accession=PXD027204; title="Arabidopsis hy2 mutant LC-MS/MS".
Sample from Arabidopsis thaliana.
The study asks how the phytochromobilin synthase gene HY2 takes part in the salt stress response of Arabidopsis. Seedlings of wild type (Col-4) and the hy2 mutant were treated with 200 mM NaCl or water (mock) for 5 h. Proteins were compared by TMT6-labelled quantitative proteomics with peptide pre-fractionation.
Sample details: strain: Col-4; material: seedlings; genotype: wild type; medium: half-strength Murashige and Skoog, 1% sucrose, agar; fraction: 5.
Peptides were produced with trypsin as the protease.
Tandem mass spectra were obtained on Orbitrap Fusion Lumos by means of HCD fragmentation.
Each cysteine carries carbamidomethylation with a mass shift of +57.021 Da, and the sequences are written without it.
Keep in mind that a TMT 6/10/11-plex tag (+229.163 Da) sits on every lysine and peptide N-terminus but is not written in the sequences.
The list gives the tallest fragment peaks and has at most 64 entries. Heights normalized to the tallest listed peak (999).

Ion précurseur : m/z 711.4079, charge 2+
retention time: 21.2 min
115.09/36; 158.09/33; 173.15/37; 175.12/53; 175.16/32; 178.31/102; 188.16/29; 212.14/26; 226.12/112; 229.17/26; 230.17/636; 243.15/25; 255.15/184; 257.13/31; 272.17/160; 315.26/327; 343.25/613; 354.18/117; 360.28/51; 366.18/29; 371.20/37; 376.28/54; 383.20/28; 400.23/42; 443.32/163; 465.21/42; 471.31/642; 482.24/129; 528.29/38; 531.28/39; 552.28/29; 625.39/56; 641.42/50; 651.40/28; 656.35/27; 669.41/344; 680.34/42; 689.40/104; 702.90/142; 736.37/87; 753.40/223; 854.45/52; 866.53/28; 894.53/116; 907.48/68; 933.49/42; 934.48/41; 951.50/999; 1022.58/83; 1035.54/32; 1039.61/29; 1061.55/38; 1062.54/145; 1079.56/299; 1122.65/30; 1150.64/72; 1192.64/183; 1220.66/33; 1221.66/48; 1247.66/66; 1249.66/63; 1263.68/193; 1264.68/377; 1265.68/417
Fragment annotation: 175.12 (y1 +R) | 272.17 (y2 +P) | 400.23 (y3 +Q) | 528.29 (y4 +Q) | 656.35 (y5 +Q) | 753.40 (y6 +P) | 854.45 (y7 +T) | 951.50 (y8 +P) | 1079.56 (y9 +Q) | 343.25 (b1 +L) | 471.31 (b2 +Q) | 669.41 (b4 +PT) | 894.53 (b6 +PQ) | 1022.58 (b7 +Q) | 1150.64 (b8 +Q) | 158.09 (y1-17) | 255.15 (y2-17) | 383.20 (y3-17) | 736.37 (y6-17) | 933.49 (y8-18) | 934.48 (y8-17) | 1061.55 (y9-18) | 1062.54 (y9-17) | 531.28 (y9-18^2) | 651.40 (b4-18) | 315.26 (a1) | 443.32 (a2) | 641.42 (a4) | 866.53 (a6) | 1122.65 (a8) | 702.90 (parent-17^2) | 226.12 (internal-QP) | 257.13 (internal-QQ) | 354.18 (internal-PQQ) | 482.24 (internal-PQQQ) | 552.28 (internal-PTPQQ) | 680.34 (internal-PTPQQQ) | 230.17 (intact tag)
Matches:
- LQPTPQQQPR (high, 99%)
Modified residues: only the fixed ones
Molecular formula: C59[13C]4H105N18[15N]O18
Precursor mass error: +1.6 ppm
Order not shown by the fragments: none